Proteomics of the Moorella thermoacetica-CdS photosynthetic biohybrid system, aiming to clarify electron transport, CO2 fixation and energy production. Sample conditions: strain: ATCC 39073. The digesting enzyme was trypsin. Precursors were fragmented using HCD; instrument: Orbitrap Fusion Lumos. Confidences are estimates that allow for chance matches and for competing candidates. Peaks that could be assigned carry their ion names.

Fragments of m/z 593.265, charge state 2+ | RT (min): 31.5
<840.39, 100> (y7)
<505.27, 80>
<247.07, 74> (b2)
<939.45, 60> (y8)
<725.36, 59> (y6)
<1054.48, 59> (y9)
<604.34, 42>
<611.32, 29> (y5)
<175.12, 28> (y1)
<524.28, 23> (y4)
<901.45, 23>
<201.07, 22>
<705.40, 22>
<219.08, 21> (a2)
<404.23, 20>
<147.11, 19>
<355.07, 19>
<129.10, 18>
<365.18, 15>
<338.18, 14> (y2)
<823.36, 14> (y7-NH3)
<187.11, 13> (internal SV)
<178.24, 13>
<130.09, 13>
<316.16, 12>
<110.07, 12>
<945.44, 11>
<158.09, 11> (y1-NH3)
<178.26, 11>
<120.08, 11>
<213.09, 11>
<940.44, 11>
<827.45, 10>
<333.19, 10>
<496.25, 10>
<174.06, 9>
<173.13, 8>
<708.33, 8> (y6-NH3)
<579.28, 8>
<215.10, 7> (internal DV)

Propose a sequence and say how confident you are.
MDVDNSSVYR (firm, 99%)
Probably co-isolated: TGSLHTSFNQTVTATGR (3+, m/z 593.30): y3 (333.19), y4 (404.23), b5 (496.25), y5 (505.27), y6 (604.34), b9 (945.44)